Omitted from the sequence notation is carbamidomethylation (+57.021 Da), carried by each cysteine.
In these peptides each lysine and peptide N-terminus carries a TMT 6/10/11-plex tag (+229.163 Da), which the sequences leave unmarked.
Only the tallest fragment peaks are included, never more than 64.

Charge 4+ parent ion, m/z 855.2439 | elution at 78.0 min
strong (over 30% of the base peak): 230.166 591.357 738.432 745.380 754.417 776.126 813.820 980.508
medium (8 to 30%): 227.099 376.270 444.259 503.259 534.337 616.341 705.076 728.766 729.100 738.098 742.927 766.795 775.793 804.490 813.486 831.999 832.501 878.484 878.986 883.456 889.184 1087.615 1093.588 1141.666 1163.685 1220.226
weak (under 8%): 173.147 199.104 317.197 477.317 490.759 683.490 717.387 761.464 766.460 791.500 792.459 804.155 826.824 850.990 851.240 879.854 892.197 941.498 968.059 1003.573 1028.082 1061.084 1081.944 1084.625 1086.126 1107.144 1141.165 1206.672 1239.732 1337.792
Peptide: SGEIEPVSVKVGDKVLLPEYGGTK
Assignment confidence: 0.99
Mods: only the fixed ones
Precursor mass error: -13.9 ppm
Explained intensity: 70%
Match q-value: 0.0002
Neutral mass: 3416.946 Da
Labelled peaks: 199.104 = int. EP-CO; 227.099 = int. EP; 230.166 = whole tag; 317.197 = b1+; 376.270 = y1+; 477.317 = y2+; 490.759 = y7++; 503.259 = b3+; 534.337 = y3+; 591.357 = y4+; 616.341 = b4+; 683.490 = int. KVLL; 705.076 = b14+++; 717.387 = a5+; 738.098 = b15+++; 738.432 = b15+++ isotope; 742.927 = b10++; 745.380 = b5+; 754.417 = y5+; 775.793 = b16+++; 776.126 = b16+++ isotope; 792.459 = b11++; 813.486 = b17+++; 831.999 = y11++; 832.501 = y11++ isotope; 850.990 = precursor-NH3++++; 851.240 = precursor-NH3++++ isotope; 878.484 = b13++; 878.986 = b13++ isotope; 883.456 = y6+; 941.498 = b7+; 980.508 = y7+; 1093.588 = y8+; 1206.672 = y9+

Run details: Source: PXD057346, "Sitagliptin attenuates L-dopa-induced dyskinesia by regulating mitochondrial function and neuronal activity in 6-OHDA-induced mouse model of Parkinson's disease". Material from Mus musculus was analysed. Recorded for this sample: run type: fraction series; material: striatum; mixed conditions: vehicle + L-dopa and sitagliptin + L-dopa; fraction: fraction 09. Digestion enzyme: trypsin. Instrument used: Orbitrap Exploris 240. Fragmentation used: HCD.